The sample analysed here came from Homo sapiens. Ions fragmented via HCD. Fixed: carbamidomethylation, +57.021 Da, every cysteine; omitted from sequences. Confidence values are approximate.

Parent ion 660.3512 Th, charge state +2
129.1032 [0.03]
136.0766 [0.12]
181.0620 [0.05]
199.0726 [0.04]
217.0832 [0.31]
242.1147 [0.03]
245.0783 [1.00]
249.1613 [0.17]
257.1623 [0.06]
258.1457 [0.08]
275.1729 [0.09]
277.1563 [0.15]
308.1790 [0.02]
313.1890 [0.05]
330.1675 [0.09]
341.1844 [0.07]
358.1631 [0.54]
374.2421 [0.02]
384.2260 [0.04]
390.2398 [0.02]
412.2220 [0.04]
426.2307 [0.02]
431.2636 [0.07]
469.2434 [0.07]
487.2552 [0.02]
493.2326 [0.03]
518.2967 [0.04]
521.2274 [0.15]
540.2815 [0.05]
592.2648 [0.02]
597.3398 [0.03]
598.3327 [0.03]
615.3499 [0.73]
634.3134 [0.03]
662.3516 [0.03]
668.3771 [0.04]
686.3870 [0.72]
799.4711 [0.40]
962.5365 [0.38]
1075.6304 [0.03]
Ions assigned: 129.10 = y1-H2O | 136.08 = imm Y | 217.08 = a2 | 242.11 = PSG internal | 245.08 = b2 | 249.16 = IY-CO internal | 257.16 = y2-H2O | 258.15 = y2-NH3 | 275.17 = y2 | 277.16 = IY internal | 308.18 = y6^2 | 330.17 = a3 | 341.18 = PSGV internal | 358.16 = b3 | 374.24 = y3 | 390.24 = IYI internal | 431.26 = y4 | 469.24 = PSGVQ internal | 493.23 = a4 | 518.30 = y5 | 521.23 = b4 | 597.34 = y6-H2O | 615.35 = y6 | 634.31 = b5 | 668.38 = y7-H2O | 686.39 = y7 | 799.47 = y8 | 962.54 = y9 | 1075.63 = y10
Top candidate: DEIYIAPSGVQK
Confidence: firm
Formula: C59H94N14O20
Calculated monoisotopic mass: 1318.6769 Da
Mass error: +8.3 ppm
Explained intensity: 93%
Bonds covered: 9 of 11
Source protein: Methylthioribulose-1-phosphate dehydratase (APIP, Q96GX9)
Protein positions: 54-65
Precursor neutral mass: 1318.688 Da
Residues whose order the peaks leave open: D1-E2, Q11-K12